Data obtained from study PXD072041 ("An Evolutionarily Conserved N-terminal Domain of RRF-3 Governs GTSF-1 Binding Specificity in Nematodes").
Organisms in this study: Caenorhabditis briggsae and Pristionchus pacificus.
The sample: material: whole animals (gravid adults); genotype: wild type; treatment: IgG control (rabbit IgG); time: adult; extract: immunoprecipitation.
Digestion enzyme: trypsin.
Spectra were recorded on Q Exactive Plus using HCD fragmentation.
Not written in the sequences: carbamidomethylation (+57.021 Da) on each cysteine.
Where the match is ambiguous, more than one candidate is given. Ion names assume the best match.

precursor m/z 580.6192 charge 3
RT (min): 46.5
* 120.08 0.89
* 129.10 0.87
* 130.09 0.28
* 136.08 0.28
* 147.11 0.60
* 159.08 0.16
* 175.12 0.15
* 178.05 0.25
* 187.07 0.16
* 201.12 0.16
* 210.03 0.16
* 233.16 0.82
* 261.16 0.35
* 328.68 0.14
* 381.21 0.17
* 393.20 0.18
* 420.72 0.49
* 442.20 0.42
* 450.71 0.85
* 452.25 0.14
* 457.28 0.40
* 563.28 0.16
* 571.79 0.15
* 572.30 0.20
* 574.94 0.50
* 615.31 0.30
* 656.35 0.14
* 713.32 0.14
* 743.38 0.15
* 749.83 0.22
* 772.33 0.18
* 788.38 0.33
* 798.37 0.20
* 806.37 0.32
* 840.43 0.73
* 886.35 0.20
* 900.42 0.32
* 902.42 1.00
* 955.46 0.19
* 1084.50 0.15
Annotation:
147.11 → y1
381.21 → y3
452.25 → y4
615.31 → y5
743.38 → y6
840.43 → y7
420.72 → y7(2+)
955.46 → y8
1084.50 → y9
749.83 → y12(2+)
806.37 → y13(2+)
656.35 → b5
328.68 → b5(2+)
393.20 → b6(2+)
900.42 → b7
450.71 → b7(2+)
563.28 → b9(2+)
129.10 → y1-18
130.09 → y1-17
442.20 → b7-17(2+)
788.38 → b13-18(2+)
574.94 → p-17(3+)
159.08 → int. AS
120.08 → Imm-F
136.08 → Imm-Y
Match: KLNYHEDPQYASFK
Probability correct: 99%
Mods: none | Chemical formula: C80H114N20O24 | Calculated monoisotopic mass: 1738.8315 Da | Share of listed intensity explained: 67% | Bond coverage: 10 of 13 | Source protein: Protein transport protein SEC23 (WBGene00109987, A0A2A6BZM7) | Residues: 544-557 | Taxon: Pristionchus pacificus | Residues the ladder does not order: N3-H5, S12-F13